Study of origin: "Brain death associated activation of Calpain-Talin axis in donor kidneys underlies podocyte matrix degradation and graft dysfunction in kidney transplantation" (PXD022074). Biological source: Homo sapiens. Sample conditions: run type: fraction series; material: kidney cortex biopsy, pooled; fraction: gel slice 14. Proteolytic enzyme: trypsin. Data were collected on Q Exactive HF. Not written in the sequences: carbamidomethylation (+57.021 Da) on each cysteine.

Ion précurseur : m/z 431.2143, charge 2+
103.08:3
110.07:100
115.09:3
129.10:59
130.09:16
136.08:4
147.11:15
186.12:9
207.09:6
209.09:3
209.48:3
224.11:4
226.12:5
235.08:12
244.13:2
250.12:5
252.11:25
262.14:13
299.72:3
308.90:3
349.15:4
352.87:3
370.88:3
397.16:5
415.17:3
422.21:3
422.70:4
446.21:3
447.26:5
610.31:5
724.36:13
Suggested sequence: HNYGKDK
Match probability: 99%
Elemental formula: C37H56N12O12
Matched intensity: 88%
Backbone bonds with an ion: 5 of 6
Protein's organism: Homo sapiens
Marked peaks:
  110.07 imm H
  129.10 y1-H2O+
  252.11 b2+
  130.09 y1-NH3+
  147.11 y1+
  262.14 y2+
  724.36 y6+
  235.08 b2-NH3+
  186.12 internal GK
  397.16 b3-H2O+
  610.31 y5+
  447.26 y4+
  422.70 precursor-NH3++
  136.08 imm Y
  224.11 a2+
  349.15 b6-H2O++
  422.21 precursor-H2O++
  415.17 b3+
  244.13 y2-H2O+